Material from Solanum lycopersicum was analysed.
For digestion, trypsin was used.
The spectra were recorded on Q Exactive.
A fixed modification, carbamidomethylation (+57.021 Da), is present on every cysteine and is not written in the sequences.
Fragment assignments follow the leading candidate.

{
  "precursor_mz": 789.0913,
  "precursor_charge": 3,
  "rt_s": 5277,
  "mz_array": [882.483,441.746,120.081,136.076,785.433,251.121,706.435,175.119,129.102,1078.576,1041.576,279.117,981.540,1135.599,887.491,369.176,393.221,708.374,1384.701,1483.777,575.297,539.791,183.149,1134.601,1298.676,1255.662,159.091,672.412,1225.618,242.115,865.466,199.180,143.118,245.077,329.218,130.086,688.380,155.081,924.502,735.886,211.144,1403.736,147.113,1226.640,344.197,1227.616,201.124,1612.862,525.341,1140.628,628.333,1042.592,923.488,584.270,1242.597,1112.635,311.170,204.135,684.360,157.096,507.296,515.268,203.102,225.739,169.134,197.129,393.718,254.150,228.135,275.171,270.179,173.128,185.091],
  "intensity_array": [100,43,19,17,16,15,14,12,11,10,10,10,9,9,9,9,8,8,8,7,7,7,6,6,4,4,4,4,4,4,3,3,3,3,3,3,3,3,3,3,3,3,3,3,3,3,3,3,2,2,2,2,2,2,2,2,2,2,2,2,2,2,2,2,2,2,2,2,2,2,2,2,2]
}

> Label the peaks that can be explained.
175.119,y1
575.297,y4
688.380,y5
785.433,y6
393.221,y6(2+)
882.483,y7
441.746,y7(2+)
981.540,y8
1225.618,y10
329.218,b3
525.341,b5
672.412,b6
887.491,b9
1041.576,b11
1140.628,b12
1255.662,b13
628.333,b13(2+)
1384.701,b14
1483.777,b15
865.466,y7-NH3
129.102,int GV-CO
155.081,int GP
157.096,int GV
169.134,int PV-CO
173.128,int LS-CO
183.149,int PI-CO
185.091,int SP
197.129,int PV
201.124,int LS
211.144,int PI
245.077,int DE
254.150,int PGV
311.170,int GPGV
344.197,int PVF
369.176,int PGVD
708.374,int PPIWVD
120.081,imm. F
159.091,imm. W

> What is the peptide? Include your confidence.
KLSPVFTGGPGVDEVPPIWVDR - 99%

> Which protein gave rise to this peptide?
Uncharacterized protein (A0A3Q7HX94), residues 507 to 528.